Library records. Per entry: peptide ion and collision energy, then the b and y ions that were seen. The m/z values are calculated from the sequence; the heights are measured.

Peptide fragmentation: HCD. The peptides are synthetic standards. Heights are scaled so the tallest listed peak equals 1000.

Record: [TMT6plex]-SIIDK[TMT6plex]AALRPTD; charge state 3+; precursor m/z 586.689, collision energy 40
134.045  34 = y1 / 235.092  184 = y2 / 317.202  402 = b1 / 332.145  506 = y3 / 430.286  391 = b2 / 488.246  103 = y4 / 508.331  425 = b5^2+ / 543.370  172 = b3 / 543.850  517 = b6^2+ / 550.835  1000 = y8^2+ /
579.368  805 = b7^2+ / 601.330  69 = y5 / 635.910  414 = b8^2+ / 658.397  701 = b4 / 664.890  149 = y10^2+ / 672.367  126 = y6 / 713.961  57 = b9^2+ / 721.432  161 = y11^2+ / 1215.689  46 = y9

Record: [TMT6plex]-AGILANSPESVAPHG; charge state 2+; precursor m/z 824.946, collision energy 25
213.098  230 = y2 / 301.207  40 = b1 / 310.151  1000 = y3 / 358.229  20 = b2 / 381.188  250 = y4 / 471.313  100 = b3 / 480.257  30 = y5 / 567.289  60 = y6 / 584.397  80 = b4 / 655.434  80 = b5 /
769.477  90 = b6 / 787.430  170 = b14^2+ / 856.509  240 = b7 / 880.416  20 = y9 / 994.459  20 = y10 / 1065.496  30 = y11 / 1082.604  70 = b9 / 1169.636  80 = b10 / 1178.580  30 = y12 / 1268.705  150 = b11 /
1339.742  530 = b12

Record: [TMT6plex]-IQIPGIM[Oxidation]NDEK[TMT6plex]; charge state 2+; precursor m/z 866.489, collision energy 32
343.254  340 = b1 / 376.276  160 = y1 / 471.313  1000 = b2 / 505.318  400 = y2 / 574.795  120 = y8^2+ / 584.397  790 = b3 / 620.345  50 = y3 / 681.450  20 = b4 / 734.388  80 = y4 / 738.471  50 = b5 /
851.555  70 = b6 / 881.424  30 = y5 / 1051.529  30 = y7 / 1148.582  340 = y8 / 1227.661  40 = b9 / 1261.666  30 = y9 / 1356.703  10 = b10 / 1389.724  30 = y10

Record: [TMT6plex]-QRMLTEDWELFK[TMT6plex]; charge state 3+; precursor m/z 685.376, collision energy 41
120.081  280 = immonium F / 257.669  80 = b2^2+ / 323.189  40 = b3^2+ / 358.229  60 = b1 / 376.276  560 = y1 / 379.731  10 = b4^2+ / 430.255  50 = b5^2+ / 494.776  110 = b6^2+ / 523.344  510 = y2 / 552.289  1000 = b7^2+ /
636.428  320 = y3 / 645.329  100 = b8^2+ / 709.850  240 = b9^2+ / 758.454  20 = b4 / 765.471  150 = y4 / 859.502  10 = b5 / 951.550  100 = y5 / 988.545  50 = b6 / 1066.577  20 = y6 / 1103.572  280 = b7 /
1289.651  40 = b8 / 1409.751  10 = y9 / 1418.694  80 = b9